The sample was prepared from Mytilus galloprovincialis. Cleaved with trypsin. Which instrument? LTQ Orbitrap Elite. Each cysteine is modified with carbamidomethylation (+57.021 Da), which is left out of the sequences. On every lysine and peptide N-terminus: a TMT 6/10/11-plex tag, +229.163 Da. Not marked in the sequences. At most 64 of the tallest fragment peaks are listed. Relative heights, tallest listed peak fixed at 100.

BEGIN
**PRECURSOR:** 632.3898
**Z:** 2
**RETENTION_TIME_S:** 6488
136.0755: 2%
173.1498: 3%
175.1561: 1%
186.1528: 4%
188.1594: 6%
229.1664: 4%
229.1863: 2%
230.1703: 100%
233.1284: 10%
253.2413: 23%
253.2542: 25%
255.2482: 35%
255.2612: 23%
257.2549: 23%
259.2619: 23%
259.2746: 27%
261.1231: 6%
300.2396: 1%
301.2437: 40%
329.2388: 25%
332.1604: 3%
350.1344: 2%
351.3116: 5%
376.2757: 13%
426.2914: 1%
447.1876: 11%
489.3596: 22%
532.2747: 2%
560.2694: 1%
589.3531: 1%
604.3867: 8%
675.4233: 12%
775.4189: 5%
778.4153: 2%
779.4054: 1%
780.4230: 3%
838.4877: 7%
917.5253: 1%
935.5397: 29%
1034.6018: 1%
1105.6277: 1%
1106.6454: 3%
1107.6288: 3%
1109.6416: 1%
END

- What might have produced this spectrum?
  VPYADLK (high, 99%)

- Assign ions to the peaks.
  136.0755 Y immonium; 230.1703 cleaved tag; 301.2437 a1; 329.2388 b1; 332.1604 internal-PYA; 350.1344 internal-YAD; 376.2757 y1; 426.2914 b2; 447.1876 internal-PYAD; 489.3596 y2; 560.2694 internal-PYADL; 589.3531 b3; 604.3867 y3; 675.4233 y4; 775.4189 b5; 838.4877 y5; 917.5253 y6-H2O; 935.5397 y6

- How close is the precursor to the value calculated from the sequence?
  +0.8 ppm, based on a calculated m/z of 632.3893.